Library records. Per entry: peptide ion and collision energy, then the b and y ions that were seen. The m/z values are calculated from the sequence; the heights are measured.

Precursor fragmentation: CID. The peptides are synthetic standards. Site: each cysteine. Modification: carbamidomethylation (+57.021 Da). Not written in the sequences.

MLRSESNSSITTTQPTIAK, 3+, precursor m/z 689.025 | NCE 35
(201.120, 1) [b3++]
(218.150, 9) [y2]
(245.132, 1) [b2]
(265.171, 1) [y5++]
(309.157, 1) [b5++]
(329.200, 3) [y6++]
(331.234, 3) [y3]
(379.724, 2) [y7++]
(401.233, 3) [b3]
(409.695, 1) [b7++]
(430.248, 4) [y8++]
(432.282, 3) [y4]
(453.211, 6) [b8++]
(480.772, 15) [y9++]
(496.727, 10) [b9++]
(529.334, 94) [y5]
(537.314, 9) [y10++]
(553.269, 35) [b10++]
(580.830, 6) [y11++]
(603.793, 42) [b11++]
(617.308, 3) [b5]
(624.346, 8) [y12++]
(654.317, 26) [b12++]
(657.393, 55) [y6]
(681.367, 10) [y13++]
(704.340, 6) [b6]
(704.840, 6) [b13++]
(758.441, 59) [y7]
(768.870, 65) [b14++]
(789.404, 1) [y15++]
(817.396, 2) [b15++]
(818.383, 3) [b7]
(859.488, 45) [y8]
(867.920, 4) [b16++]
(905.415, 6) [b8]
(910.971, 3) [y17++]
(924.462, 49) [b17++]
(959.981, 11) [b18++]
(960.536, 100) [y9]
(992.447, 13) [b9]
(1073.620, 6) [y10]
(1105.531, 24) [b10]
(1160.652, 2) [y11]
(1206.578, 6) [b11]
(1247.684, 1) [y12]
(1307.626, 1) [b12]
(1408.674, 1) [b13]
(1536.732, 1) [b14]

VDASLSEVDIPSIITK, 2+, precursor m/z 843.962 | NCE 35
(248.160, 1) [y2]
(286.140, 1) [b3]
(361.245, 7) [y3]
(373.172, 1) [b4]
(474.329, 1) [y4]
(486.256, 5) [b5]
(493.300, 1) [y9++]
(561.361, 2) [y5]
(573.288, 1) [b6]
(601.337, 1) [y11++]
(658.413, 100) [y6]
(701.395, 1) [y13++]
(702.330, 9) [b7]
(771.497, 16) [y7]
(794.427, 1) [y15++]
(801.399, 14) [b8]
(886.524, 46) [y8]
(916.426, 13) [b9]
(985.593, 32) [y9]
(1029.510, 32) [b10]
(1114.635, 17) [y10]
(1126.563, 1) [b11]
(1201.667, 36) [y11]
(1213.595, 1) [b12]
(1314.751, 4) [y12]
(1326.679, 6) [b13]
(1401.784, 2) [y13]
(1439.763, 5) [b14]
(1472.821, 1) [y14]
(1540.810, 1) [b15]
(1587.848, 1) [y15]

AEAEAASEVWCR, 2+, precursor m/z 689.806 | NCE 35
(201.087, 4) [b2]
(272.124, 12) [b3]
(335.150, 31) [y2]
(401.167, 10) [b4]
(454.208, 12) [y7++]
(472.204, 14) [b5]
(489.727, 1) [y8++]
(521.229, 100) [y3]
(543.241, 34) [b6]
(554.248, 8) [y9++]
(589.767, 27) [y10++]
(620.297, 46) [y4]
(630.273, 14) [b7]
(654.288, 3) [y11++]
(749.340, 30) [y5]
(759.316, 25) [b8]
(836.372, 79) [y6]
(858.384, 56) [b9]
(907.409, 52) [y7]
(978.446, 35) [y8]
(1044.463, 25) [b10]
(1107.489, 10) [y9]
(1178.526, 8) [y10]
(1204.494, 14) [b11]

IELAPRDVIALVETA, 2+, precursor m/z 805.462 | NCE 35
(243.134, 2) [b2]
(356.218, 3) [b3]
(398.222, 1) [b7++]
(419.214, 1) [y4]
(427.255, 4) [b4]
(504.298, 4) [b9++]
(524.308, 1) [b5]
(532.298, 3) [y5]
(539.816, 2) [b10++]
(592.338, 2) [y11++]
(596.358, 6) [b11++]
(603.335, 16) [y6]
(627.856, 3) [y12++]
(645.893, 27) [b12++]
(680.409, 5) [b6]
(684.398, 25) [y13++]
(710.414, 17) [b13++]
(716.419, 71) [y7]
(748.920, 7) [y14++]
(760.938, 100) [b14++]
(795.436, 10) [b7]
(815.487, 2) [y8]
(894.504, 12) [b8]
(930.514, 3) [y9]
(1007.588, 35) [b9]
(1078.625, 5) [b10]
(1086.615, 1) [y10]
(1183.668, 11) [y11]
(1191.710, 4) [b11]
(1254.705, 3) [y12]
(1290.778, 2) [b12]
(1367.789, 4) [y13]
(1419.821, 1) [b13]

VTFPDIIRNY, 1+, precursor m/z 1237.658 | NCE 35
(348.192, 1) [b3]
(445.245, 2) [b4]
(452.225, 3) [y3]
(560.271, 1) [b5]
(565.309, 5) [y4]
(673.356, 2) [b6]
(678.393, 100) [y5]
(786.440, 2) [b7]
(793.420, 3) [y6]
(890.473, 11) [y7]
(942.541, 26) [b8]
(1037.542, 7) [y8]
(1056.584, 26) [b9]
(1138.589, 2) [y9]

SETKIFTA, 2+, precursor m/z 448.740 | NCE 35
(191.103, 12) [y2]
(217.082, 45) [b2]
(290.179, 1) [y5++]
(318.130, 5) [b3]
(338.171, 3) [y3]
(340.703, 1) [y6++]
(404.216, 46) [b7++]
(559.309, 5) [b5]
(579.350, 7) [y5]
(680.398, 100) [y6]
(706.377, 17) [b6]
(807.425, 9) [b7]
(809.440, 1) [y7]

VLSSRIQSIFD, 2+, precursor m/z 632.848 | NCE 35
(213.160, 2) [b2]
(272.166, 1) [b5++]
(281.113, 55) [y2]
(300.192, 1) [b3]
(387.224, 1) [b4]
(392.737, 1) [b7++]
(394.197, 3) [y3]
(436.253, 5) [b8++]
(481.229, 19) [y4]
(492.795, 15) [b9++]
(526.772, 5) [y9++]
(543.325, 8) [b5]
(566.330, 56) [b10++]
(583.314, 3) [y10++]
(609.288, 12) [y5]
(656.409, 12) [b6]
(722.372, 3) [y6]
(784.468, 59) [b7]
(871.500, 13) [b8]
(878.473, 2) [y7]
(965.505, 2) [y8]
(984.584, 100) [b9]
(1052.537, 15) [y9]
(1131.652, 2) [b10]
(1165.621, 1) [y10]